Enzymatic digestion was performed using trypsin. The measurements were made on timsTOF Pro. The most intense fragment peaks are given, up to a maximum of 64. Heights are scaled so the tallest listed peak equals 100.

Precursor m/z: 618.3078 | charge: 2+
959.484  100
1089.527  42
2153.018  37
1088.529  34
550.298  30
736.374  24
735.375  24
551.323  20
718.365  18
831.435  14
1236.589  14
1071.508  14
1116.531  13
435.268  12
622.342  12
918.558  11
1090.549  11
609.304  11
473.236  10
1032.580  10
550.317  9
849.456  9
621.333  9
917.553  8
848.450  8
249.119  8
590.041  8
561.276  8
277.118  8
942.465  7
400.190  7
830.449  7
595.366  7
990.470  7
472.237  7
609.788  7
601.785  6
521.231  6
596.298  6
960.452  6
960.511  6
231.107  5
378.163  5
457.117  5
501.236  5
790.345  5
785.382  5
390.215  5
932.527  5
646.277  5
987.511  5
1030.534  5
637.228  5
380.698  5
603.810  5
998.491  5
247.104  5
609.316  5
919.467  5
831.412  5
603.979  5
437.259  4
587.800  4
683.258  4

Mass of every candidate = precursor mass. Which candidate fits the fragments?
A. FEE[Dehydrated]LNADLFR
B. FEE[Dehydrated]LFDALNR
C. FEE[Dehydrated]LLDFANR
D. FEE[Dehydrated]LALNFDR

A - FEE[Dehydrated]LNADLFR. Number of matched b and y ions: 9 for A, 6 for B, 6 for C and 6 for D.

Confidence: 0.90
Peak assignments:
959.48	y8+
1089.53	y9+ isotope
1088.53	y9+
550.30	y4+
735.38	y6+
831.44	y7-NH3+
1071.51	y9-NH3+
435.27	y3+
609.30	precursor-H2O++
473.24	a4+
621.33	y5+
848.45	y7+
249.12	a2+
277.12	b2+
942.47	y8-NH3+
830.45	y7-H2O+
609.79	precursor-NH3++
501.24	b4+